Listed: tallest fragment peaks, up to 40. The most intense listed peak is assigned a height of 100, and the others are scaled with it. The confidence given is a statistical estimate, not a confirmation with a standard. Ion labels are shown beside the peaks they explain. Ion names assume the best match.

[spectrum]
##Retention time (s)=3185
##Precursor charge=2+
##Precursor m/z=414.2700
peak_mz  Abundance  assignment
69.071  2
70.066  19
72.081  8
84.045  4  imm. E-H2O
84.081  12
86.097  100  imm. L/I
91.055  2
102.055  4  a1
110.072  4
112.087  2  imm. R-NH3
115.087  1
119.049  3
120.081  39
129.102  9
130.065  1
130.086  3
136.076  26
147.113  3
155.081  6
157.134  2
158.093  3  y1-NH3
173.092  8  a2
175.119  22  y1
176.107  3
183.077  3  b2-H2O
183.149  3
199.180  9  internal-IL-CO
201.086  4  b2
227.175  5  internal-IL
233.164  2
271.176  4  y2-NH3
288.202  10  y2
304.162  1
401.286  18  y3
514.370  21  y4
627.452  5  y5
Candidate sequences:
- EAILLLR [99%]
Modified residues: none | Calculated monoisotopic mass: 826.5276 Da | Precursor mass error: -2.6 ppm | Intensity explained: 60% | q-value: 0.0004 | Measured neutral mass: 826.525 Da | Order taken from the database: E1-A2

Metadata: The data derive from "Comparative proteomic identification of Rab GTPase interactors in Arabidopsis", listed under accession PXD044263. The sample material stems from Arabidopsis thaliana. Recorded for this sample: strain: Col-0; material: roots; treatment: naphthyl acetic acid; dose: 5 µM; time: 3 days after treatment (17 days growth); medium: 0.3x Murashige and Skoog, 1% sucrose, liquid; extract: anti-GFP co-immunoprecipitation of crosslinked microsomes. Proteolytic enzyme: trypsin. Spectrometer: Q Exactive.